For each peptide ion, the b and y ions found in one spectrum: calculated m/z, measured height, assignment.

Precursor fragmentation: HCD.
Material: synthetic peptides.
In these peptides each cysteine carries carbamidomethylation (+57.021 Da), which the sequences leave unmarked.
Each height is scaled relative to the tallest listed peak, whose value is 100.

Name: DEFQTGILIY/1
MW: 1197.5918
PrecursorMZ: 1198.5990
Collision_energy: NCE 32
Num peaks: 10
182.0812 2 y1
245.0768 100 b2
295.1652 10 y2
392.1452 63 b3
520.2038 31 b4
621.2515 36 b5
678.2729 74 b6
791.3570 49 b7
904.4411 15 b8
1017.5251 1 b9

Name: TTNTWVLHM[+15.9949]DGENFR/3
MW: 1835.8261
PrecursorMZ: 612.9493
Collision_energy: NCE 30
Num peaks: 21
203.1026 59 b2
317.1456 10 b3
322.1874 5 y2
418.1932 7 b4
436.2303 12 y3
442.6820 2 y7(2+)
511.2114 64 y8(2+)
565.2729 6 y4
567.7535 39 y9(2+)
617.2877 59 y10(2+)
622.2944 46 y5
701.3088 7 b12(2+)
710.3273 70 y11(2+)
737.3213 33 y6
760.8512 47 y12(2+)
817.8726 100 y13(2+)
868.3965 17 y14(2+)
884.3567 36 y7
1021.4156 39 y8
1134.4996 34 y9
1233.5681 14 y10

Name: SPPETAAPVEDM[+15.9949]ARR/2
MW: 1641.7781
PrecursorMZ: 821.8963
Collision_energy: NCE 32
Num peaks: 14
175.1190 100 y1
185.0921 83 b2
411.1874 33 b4
512.2351 33 b5
549.2926 100 y4
583.2722 50 b6
616.8062 50 y11(2+)
654.3093 83 b7
729.8539 100 y13(2+)
778.3803 67 y14(2+)
979.4731 33 b10
989.4833 50 y8
1094.5000 50 b11
1458.7006 33 y13

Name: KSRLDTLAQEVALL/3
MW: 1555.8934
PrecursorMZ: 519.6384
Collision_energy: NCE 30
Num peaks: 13
132.1019 38 y1
245.1860 24 y2
316.2231 1 y3
443.2613 4 b8(2+)
507.2906 14 b9(2+)
571.8118 86 b10(2+)
621.3461 60 b11(2+)
656.8646 100 b12(2+)
713.4066 20 b13(2+)
814.4781 2 b7
885.5153 6 b8
1013.5738 2 b9
1142.6165 2 b10

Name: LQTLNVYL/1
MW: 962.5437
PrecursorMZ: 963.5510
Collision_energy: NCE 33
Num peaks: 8
242.1499 100 b2
295.1652 26 y2
343.1976 95 b3
456.2816 7 b4
508.2766 14 y4
570.3246 30 b5
669.3930 58 b6
832.4564 12 b7

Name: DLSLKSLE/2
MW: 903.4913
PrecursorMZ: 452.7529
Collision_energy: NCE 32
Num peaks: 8
148.0604 53 y1
229.1183 58 b2
261.1445 5 y2
316.1503 16 b3
476.2715 74 y4
589.3555 26 y5
644.3614 16 b6
676.3876 100 y6

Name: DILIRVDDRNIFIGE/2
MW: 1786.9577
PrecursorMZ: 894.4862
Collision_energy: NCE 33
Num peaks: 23
148.0604 4 y1
205.0819 6 y2
229.1183 17 b2
318.1660 6 y3
342.2024 15 b3
455.2864 4 b4
465.2344 4 y4
548.8091 7 b9(2+)
605.8306 9 b10(2+)
611.3875 7 b5
662.3726 7 b11(2+)
710.4559 6 b6
735.9068 18 b12(2+)
780.4307 8 y13(2+)
792.4489 16 b13(2+)
820.9596 11 b14(2+)
825.4828 54 b7
836.9727 100 y14(2+)
848.4625 42 y7
940.5098 35 b8
963.4894 40 y8
1078.5164 4 y9
1177.5848 9 y10

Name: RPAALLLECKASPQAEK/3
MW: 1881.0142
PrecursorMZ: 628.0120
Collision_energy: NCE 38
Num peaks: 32
147.1128 27 y1
254.1611 3 b2
255.1634 2 b5(2+)
276.1554 10 y2
311.7054 4 b6(2+)
325.1983 2 b3
347.1925 27 y3
368.2474 7 b7(2+)
396.2354 19 b4
429.7376 4 y8(2+)
432.7687 2 b8(2+)
475.2511 3 y4
509.3195 71 b5
509.7529 7 y9(2+)
572.3038 65 y5
612.3501 11 b11(2+)
622.4035 100 b6
655.8661 11 b12(2+)
659.3359 31 y6
704.3925 2 b13(2+)
730.3730 41 y7
735.4875 43 b7
768.4218 1 b14(2+)
858.4680 13 y8
864.5302 54 b8
1018.4986 10 y9
1024.5608 15 b9
1147.5413 5 y10
1152.6558 3 b10
1223.6929 1 b11
1260.6252 3 y11
1310.7250 2 b12

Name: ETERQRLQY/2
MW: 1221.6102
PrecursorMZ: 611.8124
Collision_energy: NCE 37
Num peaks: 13
182.0812 43 y1
231.0975 23 b2
310.1397 11 y2
400.7041 55 b6(2+)
432.2459 59 y6(2+)
457.2462 20 b7(2+)
496.7672 11 y7(2+)
516.2413 18 b4
521.2755 100 b8(2+)
547.2911 92 y8(2+)
579.3250 23 y4
644.2998 10 b5
707.3835 41 y5

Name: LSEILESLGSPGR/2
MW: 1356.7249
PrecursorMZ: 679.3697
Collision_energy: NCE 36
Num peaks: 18
175.1190 14 y1
201.1234 26 b2
232.1404 3 y2
329.1932 46 y3
330.1660 93 b3
416.2252 24 y4
443.2500 29 b4
473.2467 87 y5
556.3341 3 b5
586.3307 34 y6
673.3628 97 y7
772.4087 3 b7
802.4053 99 y8
885.4928 1 b8
915.4894 100 y9
1028.5735 27 y10
1157.6161 11 y11
1244.6481 11 y12

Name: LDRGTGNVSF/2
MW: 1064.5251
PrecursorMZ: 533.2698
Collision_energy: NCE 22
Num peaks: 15
166.0863 35 y1
229.1183 1 b2
253.1183 100 y2
352.1867 4 y3
357.6801 4 b7(2+)
407.2143 26 b8(2+)
419.2143 2 y8(2+)
450.7303 52 b9(2+)
543.2885 3 b5
600.3100 1 b6
714.3529 17 b7
813.4213 92 b8
837.4213 2 y8
900.4534 25 b9
952.4483 1 y9

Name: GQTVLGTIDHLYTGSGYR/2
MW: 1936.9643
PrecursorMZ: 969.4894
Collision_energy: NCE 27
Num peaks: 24
175.1190 10 y1
186.0873 26 b2
287.1350 38 b3
386.2034 22 b4
539.2573 14 y5
640.3049 30 y6
641.3148 10 y11(2+)
657.3566 13 b7
691.8386 11 y12(2+)
720.3493 33 y13(2+)
776.8914 62 y14(2+)
803.3682 37 y7
826.4255 26 y15(2+)
876.9494 40 y16(2+)
916.4523 23 y8
1022.5266 27 b10
1053.5112 55 y9
1135.6106 22 b11
1168.5382 57 y10
1281.6222 34 y11
1298.6740 16 b12
1382.6699 17 y12
1439.6914 100 y13
1552.7754 50 y14